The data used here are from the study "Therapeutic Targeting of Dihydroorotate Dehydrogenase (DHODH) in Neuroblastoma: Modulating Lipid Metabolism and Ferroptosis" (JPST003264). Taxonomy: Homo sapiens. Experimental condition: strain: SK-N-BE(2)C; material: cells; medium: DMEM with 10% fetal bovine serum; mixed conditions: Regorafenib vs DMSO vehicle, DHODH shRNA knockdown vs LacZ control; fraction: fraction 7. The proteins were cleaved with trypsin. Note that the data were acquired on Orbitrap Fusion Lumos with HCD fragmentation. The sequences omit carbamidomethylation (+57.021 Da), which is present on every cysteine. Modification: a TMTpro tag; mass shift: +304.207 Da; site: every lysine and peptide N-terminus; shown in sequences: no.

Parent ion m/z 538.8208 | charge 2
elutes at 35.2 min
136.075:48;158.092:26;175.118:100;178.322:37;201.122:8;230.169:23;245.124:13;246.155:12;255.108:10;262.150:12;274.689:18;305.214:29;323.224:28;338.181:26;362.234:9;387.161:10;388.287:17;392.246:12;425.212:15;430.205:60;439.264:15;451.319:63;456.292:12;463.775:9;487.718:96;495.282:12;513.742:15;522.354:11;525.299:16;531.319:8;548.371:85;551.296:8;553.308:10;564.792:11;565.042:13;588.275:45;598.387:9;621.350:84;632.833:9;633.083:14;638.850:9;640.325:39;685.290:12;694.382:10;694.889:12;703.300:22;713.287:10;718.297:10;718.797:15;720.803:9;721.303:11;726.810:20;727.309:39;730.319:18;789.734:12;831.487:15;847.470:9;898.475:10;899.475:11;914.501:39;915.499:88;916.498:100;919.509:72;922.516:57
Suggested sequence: TTNPLAR
Certainty: likely
Precursor neutral mass: 1075.627 Da
Explained peaks: 175.118: y1+ | 246.155: y2+ | 456.292: y4+ | 621.350: b3+ | 831.487: b5+ | 158.092: y1-NH3+ | 439.264: y4-NH3+ | 553.308: y5-NH3+ | 305.214: cleaved tag